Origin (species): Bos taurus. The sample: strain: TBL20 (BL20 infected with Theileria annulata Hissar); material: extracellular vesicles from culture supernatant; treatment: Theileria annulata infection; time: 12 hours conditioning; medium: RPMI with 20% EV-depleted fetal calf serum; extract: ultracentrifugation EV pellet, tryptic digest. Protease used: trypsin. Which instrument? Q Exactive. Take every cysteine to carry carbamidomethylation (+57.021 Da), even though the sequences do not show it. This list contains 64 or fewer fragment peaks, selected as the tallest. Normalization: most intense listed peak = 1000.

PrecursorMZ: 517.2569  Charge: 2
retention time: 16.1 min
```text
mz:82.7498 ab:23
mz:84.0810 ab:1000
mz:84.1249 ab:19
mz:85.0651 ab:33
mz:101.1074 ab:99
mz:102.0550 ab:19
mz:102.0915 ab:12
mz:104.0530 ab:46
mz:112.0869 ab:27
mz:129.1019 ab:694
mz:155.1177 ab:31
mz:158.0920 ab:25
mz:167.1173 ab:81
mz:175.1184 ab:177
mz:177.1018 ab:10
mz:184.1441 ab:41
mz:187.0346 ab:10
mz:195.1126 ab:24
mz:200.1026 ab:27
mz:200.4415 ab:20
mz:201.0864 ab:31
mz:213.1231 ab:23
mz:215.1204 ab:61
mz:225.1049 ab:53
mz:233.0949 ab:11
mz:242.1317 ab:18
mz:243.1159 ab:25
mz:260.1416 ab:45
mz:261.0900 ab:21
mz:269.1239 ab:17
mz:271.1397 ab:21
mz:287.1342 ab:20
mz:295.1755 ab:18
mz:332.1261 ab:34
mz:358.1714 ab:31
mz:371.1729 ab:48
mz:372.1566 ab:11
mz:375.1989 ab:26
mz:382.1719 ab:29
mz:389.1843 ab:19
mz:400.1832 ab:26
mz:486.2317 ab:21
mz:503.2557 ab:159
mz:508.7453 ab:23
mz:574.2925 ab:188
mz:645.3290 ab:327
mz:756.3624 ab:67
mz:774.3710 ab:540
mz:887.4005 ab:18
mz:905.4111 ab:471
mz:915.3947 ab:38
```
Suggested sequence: KMEAAGAAER, probability 99%
Mods: none; Calculated mass: 1032.5022 Da; Precursor mass error: -2.9 ppm; Share of listed intensity explained: 74%; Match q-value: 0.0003; Order taken from the database: G6-A7, A8-E9
Identified fragments:
175.12 y1
375.20 y3
503.26 y5
574.29 y6
645.33 y7
774.37 y8
905.41 y9
260.14 b2
389.18 b3
158.09 y1-NH3
287.13 y2-NH3
358.17 y3-NH3
486.23 y5-NH3
756.36 y8-H2O
887.40 y9-H2O
242.13 b2-H2O
243.12 b2-NH3
371.17 b3-H2O
372.16 b3-NH3
101.11 a1
508.75 precursor-NH3++
200.10 int(AAG)
201.09 int(EA)
233.09 int(ME-CO)
261.09 int(ME)
271.14 int(AAGA)
332.13 int(MEA)
84.08 immonium K-NH3
102.06 immonium E
104.05 immonium M
112.09 immonium R-NH3